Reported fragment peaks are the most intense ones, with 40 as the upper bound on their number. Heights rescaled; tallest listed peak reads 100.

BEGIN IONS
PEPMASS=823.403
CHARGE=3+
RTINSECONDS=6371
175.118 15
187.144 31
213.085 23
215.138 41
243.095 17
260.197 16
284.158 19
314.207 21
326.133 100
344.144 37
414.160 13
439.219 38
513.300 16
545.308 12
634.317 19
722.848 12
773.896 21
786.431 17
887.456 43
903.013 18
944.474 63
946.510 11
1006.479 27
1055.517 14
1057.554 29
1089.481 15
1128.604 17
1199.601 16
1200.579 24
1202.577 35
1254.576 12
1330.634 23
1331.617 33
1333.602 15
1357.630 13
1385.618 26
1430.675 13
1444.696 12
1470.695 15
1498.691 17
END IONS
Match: [Acetyl]-AETLPGSGDSGPGTAALGPGVAETGTR [strong, 90%]
Modifications: acetylation on the N-terminus | Theoretical neutral mass: 2467.1827 Da | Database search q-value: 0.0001 | Order not shown by the fragments: A1-E2, P5-A15, P19-V21, A22-T26
Assignments:
- y1, 175.118
- int. TL-CO, 187.144
- int. TL, 215.138
- b2, 243.095
- b3-H2O, 326.133
- b3, 344.144
- int. PGSGD, 414.160
- b4-H2O, 439.219
- y6, 634.317
- y9, 887.456
- y10, 944.474
- y23 2+, 1006.479
- y11, 1057.554
- y12, 1128.604

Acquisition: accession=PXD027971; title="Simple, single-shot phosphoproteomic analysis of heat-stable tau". The study's record names Macaca mulatta and Rattus norvegicus. Sample details: material: dorsolateral prefrontal cortex; time: 15.5 years of age; age group: young; extract: heat-stable fraction, total lysate (unenriched). Digestion: trypsin. The instrument was Q Exactive.